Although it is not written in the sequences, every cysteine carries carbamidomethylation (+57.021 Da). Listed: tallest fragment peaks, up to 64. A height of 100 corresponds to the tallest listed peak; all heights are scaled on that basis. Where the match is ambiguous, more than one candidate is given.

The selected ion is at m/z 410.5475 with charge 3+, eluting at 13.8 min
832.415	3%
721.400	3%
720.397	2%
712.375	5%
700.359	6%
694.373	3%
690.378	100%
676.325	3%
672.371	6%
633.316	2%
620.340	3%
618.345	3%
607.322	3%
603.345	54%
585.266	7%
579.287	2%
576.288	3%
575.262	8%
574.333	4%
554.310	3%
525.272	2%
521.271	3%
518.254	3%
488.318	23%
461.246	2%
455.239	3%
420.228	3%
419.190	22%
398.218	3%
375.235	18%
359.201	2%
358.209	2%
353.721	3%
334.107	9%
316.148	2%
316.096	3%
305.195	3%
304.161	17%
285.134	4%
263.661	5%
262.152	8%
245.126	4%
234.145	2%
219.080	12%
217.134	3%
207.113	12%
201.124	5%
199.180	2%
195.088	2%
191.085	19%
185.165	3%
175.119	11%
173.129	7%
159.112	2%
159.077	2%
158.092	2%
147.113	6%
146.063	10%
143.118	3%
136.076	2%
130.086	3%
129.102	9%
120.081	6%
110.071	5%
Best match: IFHGVTGVDER
Certainty: confident, 99%
Calculated mass: 1228.6200 Da | Precursor error: +0.5 ppm | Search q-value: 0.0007 | Neutral mass: 1228.621 Da | Cleavage: one end was not made by the enzyme | Stretches of unproven order: I1-H3, T6-G7
Labelled peaks: y3 at 419.190, y2 at 304.161, y1 at 175.119, Imm-F at 120.081, b7 at 712.375, Imm-H at 110.071, y4 at 518.254, y6 at 676.325, b7-H2O at 694.373, y8 at 832.415, b4 at 455.239, b3 at 398.218, b5 at 554.310, y1-NH3 at 158.092

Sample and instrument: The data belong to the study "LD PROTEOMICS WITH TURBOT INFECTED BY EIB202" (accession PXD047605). Sample species: Scophthalmus maximus. Conditions of this sample: material: liver lipid droplets; time: 48 hours post-injection; treatment: PBS injection (control). Digest: trypsin. Acquisition details: instrument Q Exactive HF, fragmentation HCD.